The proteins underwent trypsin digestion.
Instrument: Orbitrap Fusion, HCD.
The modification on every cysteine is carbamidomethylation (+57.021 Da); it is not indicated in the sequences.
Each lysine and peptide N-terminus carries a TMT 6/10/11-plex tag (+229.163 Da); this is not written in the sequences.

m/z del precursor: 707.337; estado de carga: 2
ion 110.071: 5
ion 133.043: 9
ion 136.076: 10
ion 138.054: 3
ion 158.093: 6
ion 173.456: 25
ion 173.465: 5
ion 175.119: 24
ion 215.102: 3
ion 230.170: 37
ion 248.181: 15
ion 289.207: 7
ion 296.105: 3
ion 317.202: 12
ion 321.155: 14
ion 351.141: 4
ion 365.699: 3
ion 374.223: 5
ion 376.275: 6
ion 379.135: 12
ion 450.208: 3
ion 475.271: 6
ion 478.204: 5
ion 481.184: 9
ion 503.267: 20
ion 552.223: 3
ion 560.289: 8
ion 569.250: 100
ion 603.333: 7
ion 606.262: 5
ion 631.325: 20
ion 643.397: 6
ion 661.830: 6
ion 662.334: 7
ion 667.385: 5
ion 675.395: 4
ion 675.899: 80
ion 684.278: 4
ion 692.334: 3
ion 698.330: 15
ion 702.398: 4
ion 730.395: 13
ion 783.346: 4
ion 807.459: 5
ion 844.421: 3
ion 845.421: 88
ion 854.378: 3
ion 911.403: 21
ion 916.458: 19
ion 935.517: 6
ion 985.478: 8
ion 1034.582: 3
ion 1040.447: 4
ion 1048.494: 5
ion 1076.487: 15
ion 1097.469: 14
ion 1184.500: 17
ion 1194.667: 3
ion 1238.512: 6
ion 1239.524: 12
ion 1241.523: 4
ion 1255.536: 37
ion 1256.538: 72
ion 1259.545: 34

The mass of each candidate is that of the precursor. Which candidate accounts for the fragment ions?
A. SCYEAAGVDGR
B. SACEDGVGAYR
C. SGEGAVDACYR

It's C: SGEGAVDACYR.

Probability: 99%
Peak assignments:
m/z 175.119: y1
m/z 569.250: y4
m/z 684.278: y5
m/z 783.346: y6
m/z 854.378: y7
m/z 911.403: y8
m/z 1040.447: y9
m/z 1097.469: y10
m/z 317.202: b1
m/z 374.223: b2
m/z 503.267: b3
m/z 560.289: b4
m/z 631.325: b5
m/z 730.395: b6
m/z 845.421: b7
m/z 916.458: b8
m/z 1076.487: b9
m/z 158.093: y1-NH3
m/z 321.155: y2-NH3
m/z 481.184: y3-NH3
m/z 552.223: y4-NH3
m/z 289.207: a1
m/z 475.271: a3
m/z 603.333: a5
m/z 702.398: a6
m/z 1048.494: a9
m/z 698.330: parent-H2O 2+
m/z 215.102: VD internal
m/z 133.043: C(cam) immonium
m/z 136.076: Y immonium
m/z 230.170: cleaved tag